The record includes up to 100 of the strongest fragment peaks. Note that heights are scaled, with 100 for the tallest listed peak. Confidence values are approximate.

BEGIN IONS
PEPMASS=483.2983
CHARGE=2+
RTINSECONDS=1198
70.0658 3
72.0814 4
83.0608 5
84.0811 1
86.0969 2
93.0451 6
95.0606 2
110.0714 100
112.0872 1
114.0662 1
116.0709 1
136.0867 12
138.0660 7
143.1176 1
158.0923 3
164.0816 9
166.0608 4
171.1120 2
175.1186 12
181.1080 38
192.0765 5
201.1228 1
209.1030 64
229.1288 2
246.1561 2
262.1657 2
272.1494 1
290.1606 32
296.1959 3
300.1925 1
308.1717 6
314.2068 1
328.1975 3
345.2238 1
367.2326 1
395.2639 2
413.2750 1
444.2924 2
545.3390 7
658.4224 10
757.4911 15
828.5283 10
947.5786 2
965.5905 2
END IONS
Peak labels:
y1: 175.1186
y2: 246.1561
y3: 345.2238
y4: 444.2924
y5: 545.3390
y6: 658.4224
y7: 757.4911
y8: 828.5283
b2: 209.1030
b3: 308.1717
y1-NH3: 158.0923
y2-NH3: 229.1288
y3-NH3: 328.1975
b3-H2O: 290.1606
a2: 181.1080
prec: 965.5905
internal AV-CO: 143.1176
internal AV: 171.1120
internal TV: 201.1228
internal VIT-H2O: 296.1959
internal TVV: 300.1925
internal VIT: 314.2068
internal VITV: 413.2750
imm(V): 72.0814
imm(L/I): 86.0969
imm(H): 110.0714
imm(R-NH3): 112.0872
Peptide: HAVITVVAR
Assignment confidence: 0.99
Elemental formula: C43H76N14O11
Precursor error: +0.3 ppm
Matched intensity: 83%
Cleavages seen: 8 of 8
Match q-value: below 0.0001
Source protein: Lipoyl synthase (lipA, A0A0B6AIQ5)

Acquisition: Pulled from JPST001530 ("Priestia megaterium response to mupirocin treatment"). Species: Priestia megaterium NBRC 15308 = ATCC 14581. Sample conditions: strain: NBRC 15308 (ATCC 14581). The digestion used trypsin. Data acquired on Q Exactive.